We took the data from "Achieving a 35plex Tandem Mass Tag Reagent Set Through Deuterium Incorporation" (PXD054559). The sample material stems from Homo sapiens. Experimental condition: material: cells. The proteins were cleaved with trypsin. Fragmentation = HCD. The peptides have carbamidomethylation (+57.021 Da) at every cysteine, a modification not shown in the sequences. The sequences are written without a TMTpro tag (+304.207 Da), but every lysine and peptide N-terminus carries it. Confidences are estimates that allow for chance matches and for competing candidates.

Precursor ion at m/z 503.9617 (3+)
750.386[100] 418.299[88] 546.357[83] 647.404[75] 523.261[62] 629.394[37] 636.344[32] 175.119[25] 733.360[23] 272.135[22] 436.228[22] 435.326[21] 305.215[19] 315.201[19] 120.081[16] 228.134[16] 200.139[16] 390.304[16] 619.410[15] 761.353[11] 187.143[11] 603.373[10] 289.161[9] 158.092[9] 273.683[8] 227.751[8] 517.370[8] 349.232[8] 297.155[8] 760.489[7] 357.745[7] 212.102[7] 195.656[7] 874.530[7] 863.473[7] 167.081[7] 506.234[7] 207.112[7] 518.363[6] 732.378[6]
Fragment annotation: 175.119 (y1 +R); 289.161 (y2 +N); 436.228 (y3 +F); 523.261 (y4 +S); 636.344 (y5 +L); 750.386 (y6 +N); 863.473 (y7 +I); 418.299 (b1 +L); 546.357 (b2 +Q); 647.404 (b3 +T); 760.489 (b4 +I); 874.530 (b5 +N); 158.092 (y1-NH3); 272.135 (y2-NH3); 506.234 (y4-NH3); 732.378 (y6-H2O); 733.360 (y6-NH3); 629.394 (b3-H2O); 390.304 (a1); 518.363 (a2); 619.410 (a3); 200.139 (int(IN-CO)); 228.134 (int(IN)); 120.081 (immonium F); 305.215 (tag ion)
Best candidate: LQTINLSFNR
ID confidence: 99%
Next best: nothing close
Modified residues: only the fixed ones; Chemical formula: C61[13C]7H113N17[15N]2O19; Explained intensity: 83%; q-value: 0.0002; Protein's organism: Homo sapiens; Measured neutral mass: 1508.863 Da